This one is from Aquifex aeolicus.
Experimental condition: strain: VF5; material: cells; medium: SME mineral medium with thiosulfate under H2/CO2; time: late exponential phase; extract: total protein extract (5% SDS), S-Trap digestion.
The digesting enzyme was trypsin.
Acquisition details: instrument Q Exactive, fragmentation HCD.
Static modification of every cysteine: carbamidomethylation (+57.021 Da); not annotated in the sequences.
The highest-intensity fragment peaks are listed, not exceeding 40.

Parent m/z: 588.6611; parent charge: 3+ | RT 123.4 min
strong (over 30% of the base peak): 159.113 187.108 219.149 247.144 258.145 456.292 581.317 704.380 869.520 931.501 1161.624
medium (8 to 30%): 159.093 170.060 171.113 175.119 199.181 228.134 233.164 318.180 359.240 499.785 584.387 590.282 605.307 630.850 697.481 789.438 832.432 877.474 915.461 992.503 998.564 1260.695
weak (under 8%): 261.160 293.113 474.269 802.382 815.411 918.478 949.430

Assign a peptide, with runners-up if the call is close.
SVAVFVYEGDLKPLAR
Assignment confidence: firm

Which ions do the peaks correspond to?
175.119 y1+, 359.240 y3+, 456.292 y4+, 584.387 y5+, 869.520 y8+, 998.564 y9+, 499.785 y9++, 1161.624 y10+, 581.317 y10++, 1260.695 y11+, 630.850 y11++, 704.380 y12++, 789.438 y14++, 187.108 b2+, 258.145 b3+, 159.113 a2+, 171.113 int. VA, 219.149 int. VF-CO, 247.144 int. VF, 293.113 int. YE, 318.180 int. AVF